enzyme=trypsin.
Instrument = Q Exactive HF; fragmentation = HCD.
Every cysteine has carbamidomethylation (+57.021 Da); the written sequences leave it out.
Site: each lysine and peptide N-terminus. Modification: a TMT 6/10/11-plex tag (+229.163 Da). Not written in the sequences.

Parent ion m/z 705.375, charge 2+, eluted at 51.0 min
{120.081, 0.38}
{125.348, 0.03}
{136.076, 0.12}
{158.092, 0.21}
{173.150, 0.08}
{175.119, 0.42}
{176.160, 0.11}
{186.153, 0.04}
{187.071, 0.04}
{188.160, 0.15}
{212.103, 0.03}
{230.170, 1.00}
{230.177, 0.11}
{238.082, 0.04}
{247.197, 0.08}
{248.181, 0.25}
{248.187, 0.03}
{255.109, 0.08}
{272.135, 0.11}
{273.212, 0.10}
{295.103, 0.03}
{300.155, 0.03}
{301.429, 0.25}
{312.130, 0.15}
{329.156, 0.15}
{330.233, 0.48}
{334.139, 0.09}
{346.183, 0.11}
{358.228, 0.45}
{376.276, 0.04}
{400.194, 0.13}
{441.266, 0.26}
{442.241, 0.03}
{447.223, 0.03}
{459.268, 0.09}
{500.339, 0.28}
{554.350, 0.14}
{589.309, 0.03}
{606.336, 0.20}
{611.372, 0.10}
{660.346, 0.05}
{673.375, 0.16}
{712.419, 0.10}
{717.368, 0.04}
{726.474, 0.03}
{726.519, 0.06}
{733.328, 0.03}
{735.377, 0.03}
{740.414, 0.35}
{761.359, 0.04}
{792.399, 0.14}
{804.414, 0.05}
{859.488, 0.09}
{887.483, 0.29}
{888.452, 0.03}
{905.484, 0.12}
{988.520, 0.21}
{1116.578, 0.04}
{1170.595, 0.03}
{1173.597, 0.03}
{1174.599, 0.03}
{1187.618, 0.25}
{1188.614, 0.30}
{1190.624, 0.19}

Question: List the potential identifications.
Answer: QM[Oxidation]IGEFLGNR
Confidence in the match: 99%
Close rivals: none in contention

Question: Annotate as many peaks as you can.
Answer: 230.170 tag ion | 330.233 a1 | 358.228 b1 | 175.119 y1 | 120.081 immonium F | 740.414 b5-CH4SO | 887.483 b6-CH4SO | 441.266 b2-CH4SO | 158.092 y1-NH3 | 988.520 y9-CH4SO | 606.336 y5 | 673.375 precursor-CH4SO++ | 329.156 y3-NH3 | 792.399 y7 | 554.350 b3-CH4SO | 905.484 y8 | 272.135 y2-NH3 | 346.183 y3 | 611.372 b4-CH4SO | 334.139 internal GEF | 459.268 y4 | 804.414 b5 | 717.368 y6-H2O | 447.223 internal IGEF | 300.155 internal IGE | 442.241 y4-NH3 | 888.452 y8-NH3 | 589.309 y5-NH3 | 735.377 y6

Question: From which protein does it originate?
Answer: IQ motif and SEC7 domain-containing protein 1 (Iqsec1, Q8R0S2), residues 570 to 579; number of other genes with the same peptide: 1.